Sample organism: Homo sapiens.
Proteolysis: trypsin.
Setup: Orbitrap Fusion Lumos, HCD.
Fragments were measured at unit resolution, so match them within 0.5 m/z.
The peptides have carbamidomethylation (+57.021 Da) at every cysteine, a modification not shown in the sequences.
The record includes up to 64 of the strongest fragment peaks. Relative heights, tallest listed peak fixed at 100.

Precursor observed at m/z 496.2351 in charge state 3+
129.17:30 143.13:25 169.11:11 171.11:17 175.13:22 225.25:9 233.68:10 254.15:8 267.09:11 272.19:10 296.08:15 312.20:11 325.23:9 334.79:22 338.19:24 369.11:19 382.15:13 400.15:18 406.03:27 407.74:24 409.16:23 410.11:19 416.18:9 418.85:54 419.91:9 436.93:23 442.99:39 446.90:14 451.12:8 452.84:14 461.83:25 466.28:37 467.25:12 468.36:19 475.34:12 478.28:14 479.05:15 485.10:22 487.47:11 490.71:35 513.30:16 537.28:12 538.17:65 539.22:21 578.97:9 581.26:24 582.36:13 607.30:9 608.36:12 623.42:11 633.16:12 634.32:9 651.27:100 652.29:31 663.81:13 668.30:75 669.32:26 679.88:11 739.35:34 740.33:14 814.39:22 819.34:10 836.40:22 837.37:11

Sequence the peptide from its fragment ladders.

Precursor record: m/z 496.2351 | charge 3+ | neutral mass 1485.683 Da.

y-ion ladder, read starting at the C-terminus, from H2O plus a proton (19.018):
y1 175.13: +156.11 = R
y2 338.19: +163.06 = Y
y3 466.28: +128.09 = K/Q
y4 581.26: +114.98 = D
y5 668.30: +87.04 = S
y6 739.35: +71.05 = A
y7 836.40: +97.05 = P
Gap between the last y ion and the whole peptide (MH+): 650.29 = an unassigned stretch

For the b series, read from the N-terminus and start from a proton (1.007):
b? 143.13: +142.12 = perhaps A + A
b? 409.16: +266.03 = perhaps E + H (order unknown)
b? 538.17: +129.01 = E
b? 651.27: +113.10 = L/I
b? 819.34: +168.07 = perhaps A + P (order unknown)

Putting the steps together: [gap 142.12][gap 266.03]ELPASD(K/Q)YR. This is not a full sequence. L stands for leucine or isoleucine, which have the same mass.

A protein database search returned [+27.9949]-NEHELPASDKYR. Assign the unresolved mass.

142.12 = [+27.9949]-N (calculated 142.038)
266.03 = EH (calculated 266.102)
Total: 1485.685 Da calculated, 1485.683 Da from the precursor.

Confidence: fairly confident, 85%
Ions assigned: 143.13 b1 | 175.13 y1 | 334.79 y5^2 | 338.19 y2 | 409.16 b3 | 418.85 y7^2 | 466.28 y3 | 467.25 y3+i | 475.34 y8^2 | 538.17 b4 | 539.22 b4+i | 581.26 y4 | 608.36 y10^2 | 651.27 b5 | 652.29 b5+i | 668.30 y5 | 669.32 y5+i | 739.35 y6 | 740.33 y6+i | 819.34 b7 | 836.40 y7 | 837.37 y7+i